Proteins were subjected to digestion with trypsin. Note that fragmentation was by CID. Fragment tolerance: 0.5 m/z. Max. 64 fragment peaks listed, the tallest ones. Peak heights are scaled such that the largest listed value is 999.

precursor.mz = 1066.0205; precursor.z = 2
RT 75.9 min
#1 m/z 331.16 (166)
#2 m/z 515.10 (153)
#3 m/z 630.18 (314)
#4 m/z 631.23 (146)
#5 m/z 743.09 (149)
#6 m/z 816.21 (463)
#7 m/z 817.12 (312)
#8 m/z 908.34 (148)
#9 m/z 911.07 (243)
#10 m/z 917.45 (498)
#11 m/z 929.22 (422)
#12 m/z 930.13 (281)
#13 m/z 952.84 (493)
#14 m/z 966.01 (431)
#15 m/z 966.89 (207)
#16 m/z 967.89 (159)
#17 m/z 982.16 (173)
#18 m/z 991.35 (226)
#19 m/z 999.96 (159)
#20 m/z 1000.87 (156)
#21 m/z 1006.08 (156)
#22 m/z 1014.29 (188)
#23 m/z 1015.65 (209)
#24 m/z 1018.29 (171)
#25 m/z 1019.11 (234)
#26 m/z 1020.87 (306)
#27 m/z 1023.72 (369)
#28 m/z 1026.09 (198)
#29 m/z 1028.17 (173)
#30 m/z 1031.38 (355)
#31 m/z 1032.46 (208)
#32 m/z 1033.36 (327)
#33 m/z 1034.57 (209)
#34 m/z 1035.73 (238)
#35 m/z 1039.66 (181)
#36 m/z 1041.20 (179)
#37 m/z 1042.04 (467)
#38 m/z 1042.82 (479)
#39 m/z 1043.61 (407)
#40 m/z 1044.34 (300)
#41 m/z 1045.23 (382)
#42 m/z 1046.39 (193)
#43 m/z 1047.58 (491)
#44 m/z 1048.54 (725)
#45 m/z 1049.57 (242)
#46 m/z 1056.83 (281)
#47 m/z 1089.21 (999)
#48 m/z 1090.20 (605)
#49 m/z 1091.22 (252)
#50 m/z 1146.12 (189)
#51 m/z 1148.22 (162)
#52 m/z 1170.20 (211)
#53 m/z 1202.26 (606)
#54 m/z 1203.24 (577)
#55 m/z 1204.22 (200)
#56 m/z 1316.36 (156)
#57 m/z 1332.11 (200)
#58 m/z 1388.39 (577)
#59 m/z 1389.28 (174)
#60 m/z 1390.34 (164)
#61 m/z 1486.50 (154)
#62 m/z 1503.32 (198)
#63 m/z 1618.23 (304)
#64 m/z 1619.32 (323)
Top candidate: LLASGADDGEIC(cam)IWDLASPK (confidence 99%)
Modifications: carbamidomethylation on C12; Elemental formula: C93H147N23O32S; Calculated mass: 2130.0303 Da; Mass error: -1.8 ppm; Matched intensity: 41%; Cleavages seen: 9 of 19; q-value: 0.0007; Precursor neutral mass: 2130.026 Da
Interpreted peaks: 1089.21 is y_9; 1202.26 is y_10 or b_12; 1090.20 is y_9 M+1; 1388.39 is y_12; 917.45 is y_17(2+); 952.84 is y_18(2+); 1042.04 is b_11; 816.21 is y_7; 929.22 is y_8 or b_10; 630.18 is y_6; 817.12 is y_7 M+1; 1056.83 is prec-18(2+); 911.07 is b_10-18; 1503.32 is y_13; 1014.29 is a_11; 1389.28 is y_12 M+1; 331.16 is y_3; 1486.50 is y_13-17; 515.10 is y_5; 743.09 is b_8; 908.34 is y_17-18(2+); 631.23 is y_6 M+1